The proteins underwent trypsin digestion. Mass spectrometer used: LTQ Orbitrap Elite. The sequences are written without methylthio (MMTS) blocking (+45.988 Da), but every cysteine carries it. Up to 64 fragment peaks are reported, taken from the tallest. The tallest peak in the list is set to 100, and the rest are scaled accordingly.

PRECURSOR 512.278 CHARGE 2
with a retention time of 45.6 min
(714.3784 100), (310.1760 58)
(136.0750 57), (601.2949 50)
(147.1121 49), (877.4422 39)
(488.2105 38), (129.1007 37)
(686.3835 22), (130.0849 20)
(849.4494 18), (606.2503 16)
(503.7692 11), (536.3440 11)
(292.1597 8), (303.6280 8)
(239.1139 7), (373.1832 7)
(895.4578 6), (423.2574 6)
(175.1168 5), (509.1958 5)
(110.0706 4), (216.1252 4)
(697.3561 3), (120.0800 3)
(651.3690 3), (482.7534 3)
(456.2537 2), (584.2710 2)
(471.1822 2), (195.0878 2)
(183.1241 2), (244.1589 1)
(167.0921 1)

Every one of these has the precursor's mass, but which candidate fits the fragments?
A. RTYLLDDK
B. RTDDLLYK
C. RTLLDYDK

Pick B, RTDDLLYK.

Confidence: 0.99
Annotated peaks: [(147.1121, "y(1)"), (310.1760, "y(2)"), (423.2574, "y(3)"), (536.3440, "y(4)"), (651.3690, "y(5)"), (373.1832, "b(3)"), (488.2105, "b(4)"), (601.2949, "b(5)"), (714.3784, "b(6)"), (877.4422, "b(7)"), (129.1007, "y(1)-H2O"), (130.0849, "y(1)-NH3"), (471.1822, "b(4)-NH3"), (584.2710, "b(5)-NH3"), (697.3561, "b(6)-NH3"), (686.3835, "a(6)"), (849.4494, "a(7)"), (503.7692, "parent-NH3^2"), (136.0750, "immonium Y")]